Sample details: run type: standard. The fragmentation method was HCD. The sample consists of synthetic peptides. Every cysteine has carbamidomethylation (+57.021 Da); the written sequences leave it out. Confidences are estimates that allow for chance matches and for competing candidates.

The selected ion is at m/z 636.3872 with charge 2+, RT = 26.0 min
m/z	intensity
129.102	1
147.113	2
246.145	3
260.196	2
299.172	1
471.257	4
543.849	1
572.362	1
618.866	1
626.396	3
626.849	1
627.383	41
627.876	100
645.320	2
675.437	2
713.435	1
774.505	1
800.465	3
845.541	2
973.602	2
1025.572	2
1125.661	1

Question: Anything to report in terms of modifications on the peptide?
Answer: No, none.

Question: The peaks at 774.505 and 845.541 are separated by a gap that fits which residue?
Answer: The residue mass of alanine (A) is 71.037, which matches the gap of 71.036.

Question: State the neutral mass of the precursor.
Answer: 1270.760 Da, calculated as (m/z − 1.00728) × 2.

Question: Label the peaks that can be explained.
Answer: 147.113 y1; 260.196 y2; 675.437 y6; 774.505 y7; 845.541 y8; 973.602 y9; 543.849 y10++; 572.362 y11++; 299.172 b3; 1125.661 b11; 129.102 y1-H2O; 627.383 parent-H2O++; 627.876 parent-NH3++

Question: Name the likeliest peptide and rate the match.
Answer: QGLQAVKSTVIK (near certain)

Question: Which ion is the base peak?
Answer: m/z 627.876: parent-NH3++, the whole peptide after loss of ammonia.